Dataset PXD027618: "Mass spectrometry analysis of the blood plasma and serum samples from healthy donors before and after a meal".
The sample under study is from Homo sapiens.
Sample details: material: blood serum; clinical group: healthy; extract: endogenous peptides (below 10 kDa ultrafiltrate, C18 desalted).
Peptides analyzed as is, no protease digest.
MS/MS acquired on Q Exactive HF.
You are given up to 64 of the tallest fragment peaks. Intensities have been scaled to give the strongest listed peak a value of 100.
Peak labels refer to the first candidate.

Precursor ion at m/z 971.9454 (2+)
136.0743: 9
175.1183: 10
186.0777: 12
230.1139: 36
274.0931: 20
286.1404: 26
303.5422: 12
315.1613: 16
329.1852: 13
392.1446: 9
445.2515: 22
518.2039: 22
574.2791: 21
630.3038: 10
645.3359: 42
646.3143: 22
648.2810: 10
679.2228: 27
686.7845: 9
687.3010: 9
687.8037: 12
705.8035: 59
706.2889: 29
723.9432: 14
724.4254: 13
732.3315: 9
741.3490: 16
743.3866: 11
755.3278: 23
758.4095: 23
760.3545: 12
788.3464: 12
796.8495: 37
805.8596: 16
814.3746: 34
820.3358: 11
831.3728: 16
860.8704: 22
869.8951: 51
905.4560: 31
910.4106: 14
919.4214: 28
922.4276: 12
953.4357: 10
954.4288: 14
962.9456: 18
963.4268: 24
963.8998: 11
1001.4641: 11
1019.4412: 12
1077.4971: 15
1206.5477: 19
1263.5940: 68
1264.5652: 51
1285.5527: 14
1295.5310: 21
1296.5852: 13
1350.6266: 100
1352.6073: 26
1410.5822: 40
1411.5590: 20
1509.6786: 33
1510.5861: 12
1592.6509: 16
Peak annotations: 705.8035 -> b12^2+; 869.8951 -> b15^2+; 1410.5822 -> b12; 796.8495 -> b14-H2O^2+; 230.1139 -> internal-TQ; 814.3746 -> b7-NH3; 1509.6786 -> b13; 905.4560 -> y16-H2O^2+; 919.4214 -> b16^2+; 963.4268 -> precursor-NH3^2+; 755.3278 -> b13^2+; 646.3143 -> b5; 860.8704 -> b15-H2O^2+; 518.2039 -> b4; 1295.5310 -> b11; 962.9456 -> precursor-H2O^2+; 1592.6509 -> b14-H2O; 831.3728 -> b7; 805.8596 -> b14^2+; 315.1613 -> y3-H2O; 910.4106 -> b16-H2O^2+; 329.1852 -> internal-VTQ; 760.3545 -> b6; 1019.4412 -> b9; 1001.4641 -> b9-H2O; 648.2810 -> b11^2+; 630.3038 -> y6-H2O; 392.1446 -> internal-FED
Candidates:
  DRMDKNASTFEDVTQVS (0.99)
Precursor error: +1.2 ppm
Explained intensity: 46%
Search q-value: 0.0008
Measured neutral mass: 1941.876 Da
Order not shown by the fragments: D1-D4, S8-T9, F10-E11